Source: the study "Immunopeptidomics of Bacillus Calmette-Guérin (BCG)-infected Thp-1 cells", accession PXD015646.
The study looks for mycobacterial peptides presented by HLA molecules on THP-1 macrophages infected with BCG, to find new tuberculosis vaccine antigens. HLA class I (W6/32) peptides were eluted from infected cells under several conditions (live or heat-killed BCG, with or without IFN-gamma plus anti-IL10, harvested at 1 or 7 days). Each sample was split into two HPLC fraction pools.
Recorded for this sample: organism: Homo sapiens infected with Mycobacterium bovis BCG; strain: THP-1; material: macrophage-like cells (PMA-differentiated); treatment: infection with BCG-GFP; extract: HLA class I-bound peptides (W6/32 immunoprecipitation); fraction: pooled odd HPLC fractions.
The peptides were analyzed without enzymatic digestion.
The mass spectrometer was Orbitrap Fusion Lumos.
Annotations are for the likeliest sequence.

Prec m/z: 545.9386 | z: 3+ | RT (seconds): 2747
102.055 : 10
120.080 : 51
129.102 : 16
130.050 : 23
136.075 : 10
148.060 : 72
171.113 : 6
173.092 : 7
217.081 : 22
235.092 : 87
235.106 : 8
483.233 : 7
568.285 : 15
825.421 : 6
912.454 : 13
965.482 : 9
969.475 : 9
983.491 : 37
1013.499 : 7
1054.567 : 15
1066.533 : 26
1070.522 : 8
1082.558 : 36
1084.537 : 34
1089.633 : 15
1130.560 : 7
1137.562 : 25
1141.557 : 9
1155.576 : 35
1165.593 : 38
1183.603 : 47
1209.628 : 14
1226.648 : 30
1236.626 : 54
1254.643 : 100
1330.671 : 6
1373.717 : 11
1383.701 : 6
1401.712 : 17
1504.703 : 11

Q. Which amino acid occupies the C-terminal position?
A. It is glutamate (E).

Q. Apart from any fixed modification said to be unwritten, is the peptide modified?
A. No, none to report.

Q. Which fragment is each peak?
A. [(148.060, "y_1 +E"), (235.092, "y_2 +S"), (171.113, "b_2 +LG"), (568.285, "b_5 +PYH"), (825.421, "b_7 +KE"), (912.454, "b_8 +S"), (983.491, "b_9 +A"), (1082.558, "b_10 +V"), (1183.603, "b_11 +T"), (1254.643, "b_12 +A"), (1401.712, "b_13 +F"), (130.050, "y_1-H2O"), (217.081, "y_2-H2O"), (1504.703, "y_14-H2O"), (965.482, "b_9-H2O"), (1165.593, "b_11-H2O"), (1236.626, "b_12-H2O"), (1383.701, "b_13-H2O"), (1054.567, "a_10"), (1226.648, "a_12"), (1373.717, "a_13"), (173.092, "int TA"), (235.106, "int FS"), (102.055, "imm(E)"), (120.080, "imm(F)"), (136.075, "imm(Y)")]

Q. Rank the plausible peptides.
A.
1) LGPYHKESAVTAFSE (99%)

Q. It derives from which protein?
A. Suppressor of tumorigenicity 14 protein (ST14, Q9Y5Y6, Homo sapiens), residues 134 to 148.

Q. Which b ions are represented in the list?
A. b2, b5, b7, b8, b9, b10, b11, b12 and b13.

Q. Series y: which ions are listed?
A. y1 and y2.

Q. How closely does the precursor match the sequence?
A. Using the theoretical m/z of 545.9386, one obtains an error of 0.0 ppm.